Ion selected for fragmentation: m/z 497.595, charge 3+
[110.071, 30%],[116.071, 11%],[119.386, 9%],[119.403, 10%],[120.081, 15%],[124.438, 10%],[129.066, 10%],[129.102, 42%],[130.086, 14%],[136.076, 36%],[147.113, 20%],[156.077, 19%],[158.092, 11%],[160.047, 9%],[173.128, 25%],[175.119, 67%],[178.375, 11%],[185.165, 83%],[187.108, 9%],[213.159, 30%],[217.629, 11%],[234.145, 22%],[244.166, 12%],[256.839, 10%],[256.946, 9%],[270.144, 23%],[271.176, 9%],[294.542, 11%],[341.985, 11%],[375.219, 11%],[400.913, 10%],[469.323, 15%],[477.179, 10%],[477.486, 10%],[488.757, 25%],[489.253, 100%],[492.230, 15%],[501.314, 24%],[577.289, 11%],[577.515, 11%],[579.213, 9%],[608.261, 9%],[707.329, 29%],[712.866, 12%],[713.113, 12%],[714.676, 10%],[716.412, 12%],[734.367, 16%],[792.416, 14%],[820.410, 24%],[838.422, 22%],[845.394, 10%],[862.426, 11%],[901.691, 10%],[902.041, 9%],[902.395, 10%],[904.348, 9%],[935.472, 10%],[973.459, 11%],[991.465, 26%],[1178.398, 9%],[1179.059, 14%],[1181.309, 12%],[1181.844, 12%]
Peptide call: IVSSIEQK[+114.0429]EESK
Confidence: high, 99%
Bonds covered: 7 of 11 | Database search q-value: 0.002
Explained peaks: 129.102: y1-H2O, 130.086: y1-NH3, 147.113: y1, 185.165: a2, 213.159: b2, 234.145: y2, 492.230: y4, 734.367: y5, 845.394: y6-NH3, 862.426: y6, 973.459: y7-H2O, 991.465: y7
Likely co-fragmented peptide: RAC[+57.0215]YGVLR, 2+, precursor 497.77. Ions: 175.119: y1, 608.261: b5, 707.329: b6, 820.410: b7, 838.422: y7

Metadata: This one is from Phaffia rhodozyma. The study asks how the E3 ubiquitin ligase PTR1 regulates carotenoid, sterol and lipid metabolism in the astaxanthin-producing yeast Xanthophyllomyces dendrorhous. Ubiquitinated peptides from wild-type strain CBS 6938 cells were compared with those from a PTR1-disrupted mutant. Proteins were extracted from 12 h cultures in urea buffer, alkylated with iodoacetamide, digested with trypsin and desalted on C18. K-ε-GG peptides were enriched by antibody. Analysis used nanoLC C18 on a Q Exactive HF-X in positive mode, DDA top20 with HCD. Experimental condition: strain: CBS 6938; material: cells; time: 12 h culture; extract: K-ε-GG ubiquitin remnant peptide enrichment. Digestion of the proteins employed trypsin. Spectra from Q Exactive HF-X, fragmentation method HCD.